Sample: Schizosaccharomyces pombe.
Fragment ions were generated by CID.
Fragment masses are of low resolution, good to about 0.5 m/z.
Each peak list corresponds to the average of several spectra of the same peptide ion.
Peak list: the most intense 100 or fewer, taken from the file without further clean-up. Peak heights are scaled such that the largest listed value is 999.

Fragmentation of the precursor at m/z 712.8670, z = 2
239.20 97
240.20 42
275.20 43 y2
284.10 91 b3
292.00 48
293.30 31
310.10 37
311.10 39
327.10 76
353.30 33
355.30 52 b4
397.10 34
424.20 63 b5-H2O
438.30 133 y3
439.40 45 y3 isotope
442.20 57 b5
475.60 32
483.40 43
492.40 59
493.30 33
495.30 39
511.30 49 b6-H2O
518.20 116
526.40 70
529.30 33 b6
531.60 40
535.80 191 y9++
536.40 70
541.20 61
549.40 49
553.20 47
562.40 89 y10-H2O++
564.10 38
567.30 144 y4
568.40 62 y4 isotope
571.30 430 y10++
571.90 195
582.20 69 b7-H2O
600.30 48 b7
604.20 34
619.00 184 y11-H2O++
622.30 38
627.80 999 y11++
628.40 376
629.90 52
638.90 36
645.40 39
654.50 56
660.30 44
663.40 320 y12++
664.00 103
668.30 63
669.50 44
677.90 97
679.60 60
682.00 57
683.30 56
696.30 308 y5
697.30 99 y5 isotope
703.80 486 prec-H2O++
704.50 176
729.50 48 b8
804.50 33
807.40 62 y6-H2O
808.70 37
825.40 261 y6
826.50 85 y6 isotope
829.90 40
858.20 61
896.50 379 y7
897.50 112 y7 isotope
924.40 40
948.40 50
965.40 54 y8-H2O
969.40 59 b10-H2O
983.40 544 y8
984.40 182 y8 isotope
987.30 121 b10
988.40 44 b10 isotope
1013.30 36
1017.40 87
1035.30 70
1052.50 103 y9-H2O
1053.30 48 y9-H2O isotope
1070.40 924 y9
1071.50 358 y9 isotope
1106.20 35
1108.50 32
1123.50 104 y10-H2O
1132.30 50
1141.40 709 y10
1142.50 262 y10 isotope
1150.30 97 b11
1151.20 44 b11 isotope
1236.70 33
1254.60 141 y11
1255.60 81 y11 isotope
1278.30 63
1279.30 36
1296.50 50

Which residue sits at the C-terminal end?
K, that is, lysine.

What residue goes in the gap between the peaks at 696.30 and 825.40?
A gap of 129.10 fits glutamate (E), residue mass 129.04.

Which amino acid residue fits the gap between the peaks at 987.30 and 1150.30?
The gap is 163.00, which matches tyrosine (Y), residue mass 163.06.

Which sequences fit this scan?
VAIASSAEEEYKK
Conf.: 0.99

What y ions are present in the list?
y2, y3, y4, y5, y6, y7, y8, y9, y10, y11 and y12.

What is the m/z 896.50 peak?
The peak at m/z 896.50 comes from y7, that is, the last 7 residues (AEEEYKK), charge 1+.